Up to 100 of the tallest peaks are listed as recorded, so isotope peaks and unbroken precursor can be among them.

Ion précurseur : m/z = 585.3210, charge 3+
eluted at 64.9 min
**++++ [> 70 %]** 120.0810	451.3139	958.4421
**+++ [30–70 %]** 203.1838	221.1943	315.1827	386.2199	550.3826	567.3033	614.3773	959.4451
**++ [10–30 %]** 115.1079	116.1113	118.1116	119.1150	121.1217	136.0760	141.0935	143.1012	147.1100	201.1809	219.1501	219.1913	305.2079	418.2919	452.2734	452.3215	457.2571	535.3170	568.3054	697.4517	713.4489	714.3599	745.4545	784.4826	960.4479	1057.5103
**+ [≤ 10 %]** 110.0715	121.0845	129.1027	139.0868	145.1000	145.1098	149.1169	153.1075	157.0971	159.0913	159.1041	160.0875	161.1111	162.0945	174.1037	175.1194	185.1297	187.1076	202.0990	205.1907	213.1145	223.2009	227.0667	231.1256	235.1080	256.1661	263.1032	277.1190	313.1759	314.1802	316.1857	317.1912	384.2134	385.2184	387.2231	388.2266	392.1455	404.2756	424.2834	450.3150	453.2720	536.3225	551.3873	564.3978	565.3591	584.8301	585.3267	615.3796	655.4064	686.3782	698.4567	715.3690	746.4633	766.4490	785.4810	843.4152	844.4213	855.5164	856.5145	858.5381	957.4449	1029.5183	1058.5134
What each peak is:
- 451.3139: y1
- 550.3826: y2
- 697.4517: y3
- 452.2734: b1
- 567.3033: b2
- 843.4152: b4
- 958.4421: b5
- 1057.5103: b6
- 424.2834: a1
- 686.3782: a3
- 1029.5183: a6
- 585.3267: prec(3+)
- 392.1455: internal-DFE
- 115.1079: reporter ion
- 116.1113: reporter ion
- 118.1116: reporter ion
- 119.1150: reporter ion
- 121.1217: reporter ion
- 452.3215: y1 13C
- 551.3873: y2 13C
- 568.3054: b2 13C
- 698.4567: y3 13C
- 844.4213: b4 13C
- 959.4451: b5 13C
- 960.4479: b5 13C2
- 1058.5134: b6 13C
Assignment: [iTRAQ8plex]-FDFEDVFVK[iTRAQ8plex] (very high)
Formula: C70[13C]14H124N16[15N]2O22
Theoretical neutral mass: 1752.9548 Da
Precursor mass error: -7.8 ppm
Intensity explained: 43%
Bonds covered: 7 of 8
Observed mass: 1752.941 Da
Order not shown by the fragments: F3-E4

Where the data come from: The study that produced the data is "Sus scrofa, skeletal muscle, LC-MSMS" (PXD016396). Biological source: Sus scrofa domesticus. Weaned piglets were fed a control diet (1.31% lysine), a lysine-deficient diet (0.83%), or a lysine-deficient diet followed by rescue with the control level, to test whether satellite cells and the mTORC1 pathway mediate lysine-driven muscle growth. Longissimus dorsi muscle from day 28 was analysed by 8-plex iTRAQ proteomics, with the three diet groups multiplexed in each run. Protein cleavage by trypsin. Fragmentation: HCD; instrument: Orbitrap Fusion.